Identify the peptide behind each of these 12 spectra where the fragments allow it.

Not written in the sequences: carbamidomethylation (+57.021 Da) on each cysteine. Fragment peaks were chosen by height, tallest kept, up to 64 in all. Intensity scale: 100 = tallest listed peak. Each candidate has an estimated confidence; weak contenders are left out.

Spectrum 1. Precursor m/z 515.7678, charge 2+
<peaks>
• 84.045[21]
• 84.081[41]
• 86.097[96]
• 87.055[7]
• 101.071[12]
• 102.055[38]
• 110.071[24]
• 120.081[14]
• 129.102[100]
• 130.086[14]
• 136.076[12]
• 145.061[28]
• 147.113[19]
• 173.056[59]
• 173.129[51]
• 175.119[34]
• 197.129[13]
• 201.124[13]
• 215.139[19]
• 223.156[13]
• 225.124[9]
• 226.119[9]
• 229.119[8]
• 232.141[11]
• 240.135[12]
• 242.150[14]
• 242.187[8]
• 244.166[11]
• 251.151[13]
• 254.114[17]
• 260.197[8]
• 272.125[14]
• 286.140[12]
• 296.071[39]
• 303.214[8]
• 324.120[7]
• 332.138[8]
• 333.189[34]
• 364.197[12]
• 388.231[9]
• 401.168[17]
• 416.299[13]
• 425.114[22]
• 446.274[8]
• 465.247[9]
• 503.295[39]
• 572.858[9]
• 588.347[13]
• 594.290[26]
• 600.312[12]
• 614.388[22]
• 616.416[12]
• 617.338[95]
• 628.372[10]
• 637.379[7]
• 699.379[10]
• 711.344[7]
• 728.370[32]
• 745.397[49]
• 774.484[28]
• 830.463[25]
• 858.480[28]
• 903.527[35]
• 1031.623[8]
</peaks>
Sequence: (ac)-ELQNGITGR with an M+1 precursor (90%)
Order not shown by the fragments: none
What each peak is:
<peaks>
• 84.045[21] <imm(E-H2O)>
• 84.081[41] <none>
• 86.097[96] <imm(L/I)>
• 87.055[7] <imm(N)>
• 101.071[12] <imm(Q)>
• 102.055[38] <imm(E)>
• 110.071[24] <none>
• 120.081[14] <none>
• 129.102[100] <none>
• 130.086[14] <none>
• 136.076[12] <none>
• 145.061[28] <none>
• 147.113[19] <none>
• 173.056[59] <none>
• 173.129[51] <none>
• 175.119[34] <y_1>
• 197.129[13] <none>
• 201.124[13] <none>
• 215.139[19] <none>
• 223.156[13] <none>
• 225.124[9] <none>
• 226.119[9] <none>
• 229.119[8] <none>
• 232.141[11] <y_2>
• 240.135[12] <none>
• 242.150[14] <none>
• 242.187[8] <none>
• 244.166[11] <none>
• 251.151[13] <none>
• 254.114[17] <none>
• 260.197[8] <none>
• 272.125[14] <none>
• 286.140[12] <none>
• 296.071[39] <none>
• 303.214[8] <none>
• 324.120[7] <none>
• 332.138[8] <none>
• 333.189[34] <y_3>
• 364.197[12] <y_7-H2O++>
• 388.231[9] <none>
• 401.168[17] <none>
• 416.299[13] <none>
• 425.114[22] <none>
• 446.274[8] <y_4>
• 465.247[9] <none>
• 503.295[39] <y_5>
• 572.858[9] <none>
• 588.347[13] <none>
• 594.290[26] <none>
• 600.312[12] <y_6-NH3>
• 614.388[22] <none>
• 616.416[12] <none>
• 617.338[95] <y_6>
• 628.372[10] <none>
• 637.379[7] <none>
• 699.379[10] <none>
• 711.344[7] <none>
• 728.370[32] <y_7-NH3>
• 745.397[49] <y_7>
• 774.484[28] <none>
• 830.463[25] <none>
• 858.480[28] <y_8>
• 903.527[35] <none>
• 1031.623[8] <none>
</peaks>

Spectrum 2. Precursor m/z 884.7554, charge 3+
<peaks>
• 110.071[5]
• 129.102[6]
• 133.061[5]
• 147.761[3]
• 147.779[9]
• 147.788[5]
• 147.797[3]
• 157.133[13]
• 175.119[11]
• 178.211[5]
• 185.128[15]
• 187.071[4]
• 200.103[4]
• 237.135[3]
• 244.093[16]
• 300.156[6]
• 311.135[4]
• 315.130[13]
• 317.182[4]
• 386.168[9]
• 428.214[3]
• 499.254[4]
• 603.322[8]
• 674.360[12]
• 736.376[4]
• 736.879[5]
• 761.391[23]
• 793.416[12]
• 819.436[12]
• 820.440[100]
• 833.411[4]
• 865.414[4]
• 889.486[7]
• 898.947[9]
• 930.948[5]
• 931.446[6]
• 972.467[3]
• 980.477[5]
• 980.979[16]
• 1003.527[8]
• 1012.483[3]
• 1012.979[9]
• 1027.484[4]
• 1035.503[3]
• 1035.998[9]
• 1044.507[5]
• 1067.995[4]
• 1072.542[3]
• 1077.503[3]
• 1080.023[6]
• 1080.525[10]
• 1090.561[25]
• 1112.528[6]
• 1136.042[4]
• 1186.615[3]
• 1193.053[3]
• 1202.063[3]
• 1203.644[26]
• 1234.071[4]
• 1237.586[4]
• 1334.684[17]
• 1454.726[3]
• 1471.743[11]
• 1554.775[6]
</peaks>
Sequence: no peptide assigned

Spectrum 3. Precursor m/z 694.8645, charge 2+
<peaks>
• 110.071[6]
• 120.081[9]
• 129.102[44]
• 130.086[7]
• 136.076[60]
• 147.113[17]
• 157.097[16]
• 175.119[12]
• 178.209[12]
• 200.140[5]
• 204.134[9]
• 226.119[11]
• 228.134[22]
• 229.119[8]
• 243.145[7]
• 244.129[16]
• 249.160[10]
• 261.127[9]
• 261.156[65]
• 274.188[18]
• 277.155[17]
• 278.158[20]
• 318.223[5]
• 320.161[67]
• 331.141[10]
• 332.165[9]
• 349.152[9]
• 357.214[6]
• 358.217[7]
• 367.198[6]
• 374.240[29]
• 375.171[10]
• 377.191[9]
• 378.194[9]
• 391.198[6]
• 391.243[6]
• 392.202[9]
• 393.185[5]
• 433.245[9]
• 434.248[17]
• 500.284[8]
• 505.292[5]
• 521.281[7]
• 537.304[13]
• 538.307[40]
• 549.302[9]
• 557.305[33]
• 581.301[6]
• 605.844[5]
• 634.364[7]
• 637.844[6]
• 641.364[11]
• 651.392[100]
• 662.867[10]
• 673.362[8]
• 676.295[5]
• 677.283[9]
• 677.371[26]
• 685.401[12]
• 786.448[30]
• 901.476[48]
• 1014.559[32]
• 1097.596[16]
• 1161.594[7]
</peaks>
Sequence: (ac)-ALM(ox)IDTKGPEVR with an M+1 precursor (99%)
Order not shown by the fragments: P9-E10
What each peak is:
<peaks>
• 110.071[6] <none>
• 120.081[9] <none>
• 129.102[44] <none>
• 130.086[7] <none>
• 136.076[60] <none>
• 147.113[17] <none>
• 157.097[16] <none>
• 175.119[12] <y_1>
• 178.209[12] <none>
• 200.140[5] <none>
• 204.134[9] <none>
• 226.119[11] <none>
• 228.134[22] <none>
• 229.119[8] <none>
• 243.145[7] <none>
• 244.129[16] <none>
• 249.160[10] <none>
• 261.127[9] <none>
• 261.156[65] <none>
• 274.188[18] <y_2>
• 277.155[17] <none>
• 278.158[20] <none>
• 318.223[5] <none>
• 320.161[67] <none>
• 331.141[10] <none>
• 332.165[9] <none>
• 349.152[9] <none>
• 357.214[6] <none>
• 358.217[7] <none>
• 367.198[6] <none>
• 374.240[29] <none>
• 375.171[10] <none>
• 377.191[9] <none>
• 378.194[9] <none>
• 391.198[6] <none>
• 391.243[6] <none>
• 392.202[9] <none>
• 393.185[5] <none>
• 433.245[9] <none>
• 434.248[17] <none>
• 500.284[8] <y_4>
• 505.292[5] <none>
• 521.281[7] <none>
• 537.304[13] <none>
• 538.307[40] <none>
• 549.302[9] <y_10-CH4SO++>
• 557.305[33] <y_5>
• 581.301[6] <y_10++>
• 605.844[5] <y_11-CH4SO++>
• 634.364[7] <none>
• 637.844[6] <y_11++>
• 641.364[11] <none>
• 651.392[100] <none>
• 662.867[10] <none>
• 673.362[8] <none>
• 676.295[5] <none>
• 677.283[9] <none>
• 677.371[26] <none>
• 685.401[12] <y_6>
• 786.448[30] <y_7>
• 901.476[48] <y_8>
• 1014.559[32] <y_9>
• 1097.596[16] <y_10-CH4SO>
• 1161.594[7] <y_10>
</peaks>

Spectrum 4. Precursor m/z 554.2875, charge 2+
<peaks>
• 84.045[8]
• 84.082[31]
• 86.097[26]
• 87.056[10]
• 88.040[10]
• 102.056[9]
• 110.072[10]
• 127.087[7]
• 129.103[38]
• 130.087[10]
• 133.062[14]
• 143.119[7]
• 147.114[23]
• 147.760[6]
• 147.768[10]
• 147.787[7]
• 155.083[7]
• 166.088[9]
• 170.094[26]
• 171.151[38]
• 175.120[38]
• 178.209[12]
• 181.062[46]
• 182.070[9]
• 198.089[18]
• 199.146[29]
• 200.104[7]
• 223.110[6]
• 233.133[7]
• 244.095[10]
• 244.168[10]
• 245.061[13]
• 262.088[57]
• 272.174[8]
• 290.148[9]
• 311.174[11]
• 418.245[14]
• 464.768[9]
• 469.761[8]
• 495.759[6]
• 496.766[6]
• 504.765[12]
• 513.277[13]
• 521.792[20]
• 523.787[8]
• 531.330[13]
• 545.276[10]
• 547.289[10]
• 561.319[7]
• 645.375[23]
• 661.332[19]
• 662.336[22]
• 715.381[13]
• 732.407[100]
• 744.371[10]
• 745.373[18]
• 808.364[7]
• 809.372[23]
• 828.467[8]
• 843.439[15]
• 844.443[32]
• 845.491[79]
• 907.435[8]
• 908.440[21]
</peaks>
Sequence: NM(ox)LSNLKDR with an M+1 precursor (99%)
Order not shown by the fragments: none
What each peak is:
<peaks>
• 84.045[8] <none>
• 84.082[31] <imm(K-NH3)>
• 86.097[26] <imm(L/I)>
• 87.056[10] <a_1>
• 88.040[10] <imm(D)>
• 102.056[9] <none>
• 110.072[10] <none>
• 127.087[7] <none>
• 129.103[38] <none>
• 130.087[10] <none>
• 133.062[14] <none>
• 143.119[7] <none>
• 147.114[23] <none>
• 147.760[6] <none>
• 147.768[10] <none>
• 147.787[7] <none>
• 155.083[7] <none>
• 166.088[9] <none>
• 170.094[26] <none>
• 171.151[38] <none>
• 175.120[38] <y_1>
• 178.209[12] <none>
• 181.062[46] <none>
• 182.070[9] <none>
• 198.089[18] <b_2-CH4SO>
• 199.146[29] <none>
• 200.104[7] <none>
• 223.110[6] <none>
• 233.133[7] <none>
• 244.095[10] <none>
• 244.168[10] <none>
• 245.061[13] <b_2-NH3>
• 262.088[57] <b_2>
• 272.174[8] <none>
• 290.148[9] <y_2>
• 311.174[11] <b_3-CH4SO>
• 418.245[14] <y_3>
• 464.768[9] <y_8-CH4SO++>
• 469.761[8] <none>
• 495.759[6] <none>
• 496.766[6] <y_8++>
• 504.765[12] <none>
• 513.277[13] <none>
• 521.792[20] <precursor-CH4SO++>
• 523.787[8] <none>
• 531.330[13] <y_4>
• 545.276[10] <precursor-NH3++>
• 547.289[10] <none>
• 561.319[7] <none>
• 645.375[23] <y_5>
• 661.332[19] <none>
• 662.336[22] <none>
• 715.381[13] <y_6-NH3>
• 732.407[100] <y_6>
• 744.371[10] <none>
• 745.373[18] <none>
• 808.364[7] <none>
• 809.372[23] <none>
• 828.467[8] <y_7-NH3>
• 843.439[15] <none>
• 844.443[32] <none>
• 845.491[79] <y_7>
• 907.435[8] <none>
• 908.440[21] <none>
</peaks>

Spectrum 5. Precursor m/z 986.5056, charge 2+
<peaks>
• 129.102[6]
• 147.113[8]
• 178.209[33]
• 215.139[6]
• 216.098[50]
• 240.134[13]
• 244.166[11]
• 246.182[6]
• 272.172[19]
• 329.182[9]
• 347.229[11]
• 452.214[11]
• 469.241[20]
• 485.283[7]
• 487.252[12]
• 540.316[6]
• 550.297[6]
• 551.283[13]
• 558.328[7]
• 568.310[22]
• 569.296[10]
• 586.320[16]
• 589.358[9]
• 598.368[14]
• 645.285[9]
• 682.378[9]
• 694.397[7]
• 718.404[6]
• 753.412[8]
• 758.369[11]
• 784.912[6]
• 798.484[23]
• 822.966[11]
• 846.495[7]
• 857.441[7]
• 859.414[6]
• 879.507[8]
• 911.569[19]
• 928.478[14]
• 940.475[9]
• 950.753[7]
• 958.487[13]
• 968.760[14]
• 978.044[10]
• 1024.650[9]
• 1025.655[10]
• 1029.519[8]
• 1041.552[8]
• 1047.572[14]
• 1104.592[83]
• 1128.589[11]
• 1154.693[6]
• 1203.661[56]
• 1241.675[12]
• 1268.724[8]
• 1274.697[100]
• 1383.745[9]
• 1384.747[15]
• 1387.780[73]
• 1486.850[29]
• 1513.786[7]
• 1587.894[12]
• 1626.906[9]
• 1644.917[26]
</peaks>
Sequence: no reliable match

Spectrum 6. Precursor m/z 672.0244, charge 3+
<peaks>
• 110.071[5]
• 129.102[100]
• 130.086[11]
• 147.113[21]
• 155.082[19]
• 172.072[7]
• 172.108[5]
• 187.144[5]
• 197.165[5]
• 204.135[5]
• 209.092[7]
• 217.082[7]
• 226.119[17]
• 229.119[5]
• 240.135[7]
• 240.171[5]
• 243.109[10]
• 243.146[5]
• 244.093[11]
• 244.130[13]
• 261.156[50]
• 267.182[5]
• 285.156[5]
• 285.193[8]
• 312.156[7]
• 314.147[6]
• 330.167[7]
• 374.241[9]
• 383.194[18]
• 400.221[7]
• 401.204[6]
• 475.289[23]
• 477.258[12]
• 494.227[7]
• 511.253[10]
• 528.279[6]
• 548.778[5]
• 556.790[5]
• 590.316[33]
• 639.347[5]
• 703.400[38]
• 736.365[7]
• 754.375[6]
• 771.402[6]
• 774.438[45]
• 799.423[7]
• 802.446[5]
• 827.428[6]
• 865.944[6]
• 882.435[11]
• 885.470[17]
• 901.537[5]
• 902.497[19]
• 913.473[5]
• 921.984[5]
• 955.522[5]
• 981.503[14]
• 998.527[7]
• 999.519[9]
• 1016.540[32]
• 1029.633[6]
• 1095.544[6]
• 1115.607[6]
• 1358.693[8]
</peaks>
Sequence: none found

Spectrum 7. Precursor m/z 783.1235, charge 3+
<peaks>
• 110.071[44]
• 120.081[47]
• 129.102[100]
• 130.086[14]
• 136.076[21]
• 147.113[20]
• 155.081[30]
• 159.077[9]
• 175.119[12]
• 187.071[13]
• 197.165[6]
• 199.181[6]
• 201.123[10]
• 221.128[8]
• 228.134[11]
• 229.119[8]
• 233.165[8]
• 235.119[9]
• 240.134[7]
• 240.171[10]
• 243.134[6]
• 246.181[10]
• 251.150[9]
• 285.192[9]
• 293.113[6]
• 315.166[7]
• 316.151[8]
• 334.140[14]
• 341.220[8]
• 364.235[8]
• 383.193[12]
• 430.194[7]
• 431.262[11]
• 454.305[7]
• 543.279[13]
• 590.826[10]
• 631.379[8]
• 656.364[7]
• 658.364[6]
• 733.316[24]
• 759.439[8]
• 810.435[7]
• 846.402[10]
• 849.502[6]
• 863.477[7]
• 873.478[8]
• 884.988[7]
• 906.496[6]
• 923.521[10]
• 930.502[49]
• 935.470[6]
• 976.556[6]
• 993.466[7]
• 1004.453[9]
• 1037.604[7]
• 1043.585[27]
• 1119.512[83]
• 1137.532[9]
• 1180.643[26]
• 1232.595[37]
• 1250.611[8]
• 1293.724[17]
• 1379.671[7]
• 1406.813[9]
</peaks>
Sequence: unidentified

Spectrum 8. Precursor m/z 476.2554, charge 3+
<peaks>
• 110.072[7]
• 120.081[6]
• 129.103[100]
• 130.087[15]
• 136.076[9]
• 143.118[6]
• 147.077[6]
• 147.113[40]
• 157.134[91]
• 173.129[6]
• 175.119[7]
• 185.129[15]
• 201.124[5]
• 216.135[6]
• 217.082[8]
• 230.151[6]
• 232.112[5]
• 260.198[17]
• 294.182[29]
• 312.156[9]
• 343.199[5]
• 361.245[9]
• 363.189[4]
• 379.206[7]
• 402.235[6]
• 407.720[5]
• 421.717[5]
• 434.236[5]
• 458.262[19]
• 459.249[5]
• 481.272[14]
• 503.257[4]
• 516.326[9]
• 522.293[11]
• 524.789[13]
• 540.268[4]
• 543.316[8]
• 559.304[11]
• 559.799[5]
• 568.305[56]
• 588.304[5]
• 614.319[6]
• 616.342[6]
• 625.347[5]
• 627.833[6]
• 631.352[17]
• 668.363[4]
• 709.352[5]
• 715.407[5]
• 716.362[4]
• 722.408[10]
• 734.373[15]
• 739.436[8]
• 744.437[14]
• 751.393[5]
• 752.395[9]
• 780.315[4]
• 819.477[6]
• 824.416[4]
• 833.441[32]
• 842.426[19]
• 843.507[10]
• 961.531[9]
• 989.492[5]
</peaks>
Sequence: not identified

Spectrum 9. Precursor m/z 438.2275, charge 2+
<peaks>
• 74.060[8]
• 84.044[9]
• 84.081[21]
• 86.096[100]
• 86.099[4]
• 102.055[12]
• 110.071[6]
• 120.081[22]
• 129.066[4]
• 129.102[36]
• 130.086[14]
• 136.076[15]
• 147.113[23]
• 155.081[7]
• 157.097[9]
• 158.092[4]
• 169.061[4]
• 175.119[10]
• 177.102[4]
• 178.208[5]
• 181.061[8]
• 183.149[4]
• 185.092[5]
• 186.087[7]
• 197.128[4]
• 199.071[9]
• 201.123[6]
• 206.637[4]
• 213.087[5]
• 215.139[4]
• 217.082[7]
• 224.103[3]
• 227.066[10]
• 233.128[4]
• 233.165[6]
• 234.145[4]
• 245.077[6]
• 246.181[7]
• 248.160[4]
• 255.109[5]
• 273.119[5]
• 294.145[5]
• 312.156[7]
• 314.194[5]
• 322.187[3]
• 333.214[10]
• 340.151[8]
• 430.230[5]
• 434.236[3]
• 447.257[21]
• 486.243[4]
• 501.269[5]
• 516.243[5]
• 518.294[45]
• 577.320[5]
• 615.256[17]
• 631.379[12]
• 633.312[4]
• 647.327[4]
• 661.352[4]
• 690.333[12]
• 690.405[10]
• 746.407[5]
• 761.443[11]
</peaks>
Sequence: (pyro)-EMLANSVK with an M+2 precursor (90%)
From protein: Outer surface protein C (ospC, Q44977) | Order not shown by the fragments: E1-M2
What each peak is:
<peaks>
• 74.060[8] <none>
• 84.044[9] <a_1>
• 84.081[21] <imm(K-NH3)>
• 86.096[100] <imm(L/I)>
• 86.099[4] <none>
• 102.055[12] <imm(E)>
• 110.071[6] <none>
• 120.081[22] <none>
• 129.066[4] <none>
• 129.102[36] <y_1-H2O>
• 130.086[14] <y_1-NH3>
• 136.076[15] <none>
• 147.113[23] <y_1>
• 155.081[7] <none>
• 157.097[9] <none>
• 158.092[4] <none>
• 169.061[4] <none>
• 175.119[10] <none>
• 177.102[4] <none>
• 178.208[5] <none>
• 181.061[8] <none>
• 183.149[4] <none>
• 185.092[5] <none>
• 186.087[7] <none>
• 197.128[4] <none>
• 199.071[9] <none>
• 201.123[6] <none>
• 206.637[4] <none>
• 213.087[5] <none>
• 215.139[4] <none>
• 217.082[7] <none>
• 224.103[3] <none>
• 227.066[10] <none>
• 233.128[4] <none>
• 233.165[6] <none>
• 234.145[4] <none>
• 245.077[6] <none>
• 246.181[7] <y_2>
• 248.160[4] <none>
• 255.109[5] <int(ANS-H2O)>
• 273.119[5] <int(ANS)>
• 294.145[5] <none>
• 312.156[7] <none>
• 314.194[5] <none>
• 322.187[3] <none>
• 333.214[10] <y_3>
• 340.151[8] <none>
• 430.230[5] <y_4-NH3>
• 434.236[3] <none>
• 447.257[21] <y_4>
• 486.243[4] <none>
• 501.269[5] <y_5-NH3>
• 516.243[5] <none>
• 518.294[45] <y_5>
• 577.320[5] <none>
• 615.256[17] <none>
• 631.379[12] <y_6>
• 633.312[4] <none>
• 647.327[4] <none>
• 661.352[4] <none>
• 690.333[12] <none>
• 690.405[10] <none>
• 746.407[5] <none>
• 761.443[11] <none>
</peaks>

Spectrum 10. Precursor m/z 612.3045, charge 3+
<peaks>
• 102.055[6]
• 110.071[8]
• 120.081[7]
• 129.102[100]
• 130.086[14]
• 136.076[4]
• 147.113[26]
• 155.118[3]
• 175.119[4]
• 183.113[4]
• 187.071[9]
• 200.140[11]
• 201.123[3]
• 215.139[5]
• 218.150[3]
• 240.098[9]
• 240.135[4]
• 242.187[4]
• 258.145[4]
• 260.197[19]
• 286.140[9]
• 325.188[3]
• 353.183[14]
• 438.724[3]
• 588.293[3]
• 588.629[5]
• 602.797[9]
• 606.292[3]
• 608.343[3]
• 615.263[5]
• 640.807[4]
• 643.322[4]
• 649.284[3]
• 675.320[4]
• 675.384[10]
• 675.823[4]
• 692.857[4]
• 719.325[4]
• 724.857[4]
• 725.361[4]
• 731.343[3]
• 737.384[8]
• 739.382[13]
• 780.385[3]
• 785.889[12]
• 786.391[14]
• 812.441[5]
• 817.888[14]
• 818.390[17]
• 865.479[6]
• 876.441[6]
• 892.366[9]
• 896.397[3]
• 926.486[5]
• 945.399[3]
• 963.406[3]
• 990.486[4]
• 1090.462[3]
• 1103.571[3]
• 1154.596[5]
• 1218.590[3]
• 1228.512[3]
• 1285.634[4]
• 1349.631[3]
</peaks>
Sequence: AKGEVMDLNHGQM(ox)FLK with an M+1 precursor (99%)
Order not shown by the fragments: G3-E4, G11-Q12, M13-F14
What each peak is:
<peaks>
• 102.055[6] <imm(E)>
• 110.071[8] <imm(H)>
• 120.081[7] <b_3-H2O++>
• 129.102[100] <y_1-H2O>
• 130.086[14] <y_1-NH3>
• 136.076[4] <none>
• 147.113[26] <y_1>
• 155.118[3] <none>
• 175.119[4] <none>
• 183.113[4] <b_2-NH3>
• 187.071[9] <none>
• 200.140[11] <b_2>
• 201.123[3] <none>
• 215.139[5] <none>
• 218.150[3] <none>
• 240.098[9] <none>
• 240.135[4] <b_3-NH3>
• 242.187[4] <y_2-H2O>
• 258.145[4] <none>
• 260.197[19] <y_2>
• 286.140[9] <int(GEV)>
• 325.188[3] <none>
• 353.183[14] <none>
• 438.724[3] <y_7++>
• 588.293[3] <y_15+++>
• 588.629[5] <y_15+++ M+1>
• 602.797[9] <none>
• 606.292[3] <precursor-NH3+++>
• 608.343[3] <none>
• 615.263[5] <none>
• 640.807[4] <b_12++>
• 643.322[4] <y_11-CH4SO++>
• 649.284[3] <none>
• 675.320[4] <y_11++>
• 675.384[10] <y_6-CH4SO>
• 675.823[4] <y_11++ M+1>
• 692.857[4] <y_12-CH4SO++>
• 719.325[4] <none>
• 724.857[4] <y_12++>
• 725.361[4] <y_12++ M+1>
• 731.343[3] <b_7>
• 737.384[8] <none>
• 739.382[13] <y_6>
• 780.385[3] <none>
• 785.889[12] <y_14-CH4SO++>
• 786.391[14] <y_14-CH4SO++ M+1>
• 812.441[5] <y_7-CH4SO>
• 817.888[14] <y_14++>
• 818.390[17] <y_14++ M+1>
• 865.479[6] <none>
• 876.441[6] <y_7>
• 892.366[9] <none>
• 896.397[3] <none>
• 926.486[5] <y_8-CH4SO>
• 945.399[3] <none>
• 963.406[3] <none>
• 990.486[4] <y_8>
• 1090.462[3] <none>
• 1103.571[3] <y_9>
• 1154.596[5] <y_10-CH4SO>
• 1218.590[3] <y_10>
• 1228.512[3] <none>
• 1285.634[4] <y_11-CH4SO>
• 1349.631[3] <y_11>
</peaks>

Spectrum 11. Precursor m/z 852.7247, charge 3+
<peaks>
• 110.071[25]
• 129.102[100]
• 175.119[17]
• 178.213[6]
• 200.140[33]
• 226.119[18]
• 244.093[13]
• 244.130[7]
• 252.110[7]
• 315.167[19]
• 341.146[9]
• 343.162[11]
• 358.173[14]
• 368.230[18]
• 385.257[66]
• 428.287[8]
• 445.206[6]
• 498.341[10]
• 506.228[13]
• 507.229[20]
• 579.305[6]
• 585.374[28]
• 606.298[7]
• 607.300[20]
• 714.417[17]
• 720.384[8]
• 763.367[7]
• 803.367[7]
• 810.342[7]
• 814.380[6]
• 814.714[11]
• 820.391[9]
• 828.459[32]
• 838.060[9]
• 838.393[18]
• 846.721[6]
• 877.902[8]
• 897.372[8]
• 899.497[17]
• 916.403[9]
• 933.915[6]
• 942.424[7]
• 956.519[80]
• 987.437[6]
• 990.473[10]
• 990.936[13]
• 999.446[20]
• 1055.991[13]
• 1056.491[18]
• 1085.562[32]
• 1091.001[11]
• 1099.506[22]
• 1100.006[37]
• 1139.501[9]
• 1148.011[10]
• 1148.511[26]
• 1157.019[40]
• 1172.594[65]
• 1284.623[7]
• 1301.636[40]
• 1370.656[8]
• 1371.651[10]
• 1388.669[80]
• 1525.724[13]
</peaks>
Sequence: (ac)-AKDSLNEDNHSESEGANESIPIR with an M+2 precursor (95%)
Order not shown by the fragments: P21-I22
What each peak is:
<peaks>
• 110.071[25] <imm(H)>
• 129.102[100] <none>
• 175.119[17] <y_1>
• 178.213[6] <none>
• 200.140[33] <none>
• 226.119[18] <none>
• 244.093[13] <int(NE)>
• 244.130[7] <int(KD)>
• 252.110[7] <int(NH)>
• 315.167[19] <int(SLN)>
• 341.146[9] <none>
• 343.162[11] <none>
• 358.173[14] <none>
• 368.230[18] <y_3-NH3>
• 385.257[66] <y_3>
• 428.287[8] <none>
• 445.206[6] <none>
• 498.341[10] <y_4>
• 506.228[13] <b_9-H2O++>
• 507.229[20] <none>
• 579.305[6] <none>
• 585.374[28] <y_5>
• 606.298[7] <none>
• 607.300[20] <none>
• 714.417[17] <y_6>
• 720.384[8] <none>
• 763.367[7] <y_14++>
• 803.367[7] <none>
• 810.342[7] <none>
• 814.380[6] <y_22+++>
• 814.714[11] <y_22+++ M+1>
• 820.391[9] <y_15++>
• 828.459[32] <y_7>
• 838.060[9] <none>
• 838.393[18] <none>
• 846.721[6] <none>
• 877.902[8] <y_16++>
• 897.372[8] <none>
• 899.497[17] <y_8>
• 916.403[9] <none>
• 933.915[6] <y_17-NH3++>
• 942.424[7] <y_17++>
• 956.519[80] <y_9>
• 987.437[6] <none>
• 990.473[10] <none>
• 990.936[13] <y_18-NH3++>
• 999.446[20] <y_18++>
• 1055.991[13] <y_19++>
• 1056.491[18] <y_19++ M+1>
• 1085.562[32] <y_10>
• 1091.001[11] <y_20-NH3++>
• 1099.506[22] <y_20++>
• 1100.006[37] <y_20++ M+1>
• 1139.501[9] <none>
• 1148.011[10] <y_21-H2O++>
• 1148.511[26] <y_21-H2O++ M+1>
• 1157.019[40] <y_21++>
• 1172.594[65] <y_11>
• 1284.623[7] <none>
• 1301.636[40] <y_12>
• 1370.656[8] <y_13-H2O>
• 1371.651[10] <y_13-NH3>
• 1388.669[80] <y_13>
• 1525.724[13] <y_14>
</peaks>

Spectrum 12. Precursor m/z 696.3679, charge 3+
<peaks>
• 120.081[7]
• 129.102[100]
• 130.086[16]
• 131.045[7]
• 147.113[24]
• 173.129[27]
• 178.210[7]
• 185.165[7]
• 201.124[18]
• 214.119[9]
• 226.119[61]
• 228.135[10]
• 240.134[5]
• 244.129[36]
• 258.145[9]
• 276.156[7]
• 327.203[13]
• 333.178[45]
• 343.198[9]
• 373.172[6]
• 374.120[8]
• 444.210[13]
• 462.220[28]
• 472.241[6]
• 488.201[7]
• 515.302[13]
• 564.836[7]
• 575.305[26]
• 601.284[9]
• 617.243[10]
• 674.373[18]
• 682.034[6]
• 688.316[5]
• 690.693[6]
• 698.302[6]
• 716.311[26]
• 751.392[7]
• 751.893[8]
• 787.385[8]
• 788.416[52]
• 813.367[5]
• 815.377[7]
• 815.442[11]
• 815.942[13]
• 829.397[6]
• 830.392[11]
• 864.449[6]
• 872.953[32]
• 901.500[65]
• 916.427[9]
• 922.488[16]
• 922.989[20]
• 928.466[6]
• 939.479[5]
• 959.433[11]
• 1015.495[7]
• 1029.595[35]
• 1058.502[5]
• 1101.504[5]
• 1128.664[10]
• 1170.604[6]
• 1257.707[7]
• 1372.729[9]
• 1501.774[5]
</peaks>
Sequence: (ac)-SLVDKEDEVKLNVIEGEK with an M+1 precursor (99%)
Order not shown by the fragments: S1-L2
What each peak is:
<peaks>
• 120.081[7] <none>
• 129.102[100] <y_1-H2O>
• 130.086[16] <y_1-NH3>
• 131.045[7] <none>
• 147.113[24] <y_1>
• 173.129[27] <none>
• 178.210[7] <none>
• 185.165[7] <none>
• 201.124[18] <none>
• 214.119[9] <int(NV)>
• 226.119[61] <none>
• 228.135[10] <int(LN)>
• 240.134[5] <none>
• 244.129[36] <int(DK)>
• 258.145[9] <y_2-H2O>
• 276.156[7] <y_2>
• 327.203[13] <int(LNV)>
• 333.178[45] <y_3>
• 343.198[9] <int(VDK)>
• 373.172[6] <int(DKE)>
• 374.120[8] <int(EDE)>
• 444.210[13] <y_4-H2O>
• 462.220[28] <y_4>
• 472.241[6] <int(VDKE)>
• 488.201[7] <int(DKED)>
• 515.302[13] <y_9++>
• 564.836[7] <y_10++>
• 575.305[26] <y_5>
• 601.284[9] <none>
• 617.243[10] <none>
• 674.373[18] <y_6>
• 682.034[6] <none>
• 688.316[5] <none>
• 690.693[6] <none>
• 698.302[6] <none>
• 716.311[26] <none>
• 751.392[7] <y_13++>
• 751.893[8] <y_13++ M+1>
• 787.385[8] <none>
• 788.416[52] <y_7>
• 813.367[5] <none>
• 815.377[7] <none>
• 815.442[11] <y_14++>
• 815.942[13] <y_14++ M+1>
• 829.397[6] <b_7>
• 830.392[11] <b_7 M+1>
• 864.449[6] <none>
• 872.953[32] <y_15++>
• 901.500[65] <y_8>
• 916.427[9] <none>
• 922.488[16] <y_16++>
• 922.989[20] <y_16++ M+1>
• 928.466[6] <none>
• 939.479[5] <none>
• 959.433[11] <none>
• 1015.495[7] <none>
• 1029.595[35] <y_9>
• 1058.502[5] <none>
• 1101.504[5] <none>
• 1128.664[10] <y_10>
• 1170.604[6] <none>
• 1257.707[7] <y_11>
• 1372.729[9] <y_12>
• 1501.774[5] <y_13>
</peaks>

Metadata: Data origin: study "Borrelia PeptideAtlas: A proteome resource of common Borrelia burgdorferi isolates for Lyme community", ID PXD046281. Sample origin: Borreliella burgdorferi. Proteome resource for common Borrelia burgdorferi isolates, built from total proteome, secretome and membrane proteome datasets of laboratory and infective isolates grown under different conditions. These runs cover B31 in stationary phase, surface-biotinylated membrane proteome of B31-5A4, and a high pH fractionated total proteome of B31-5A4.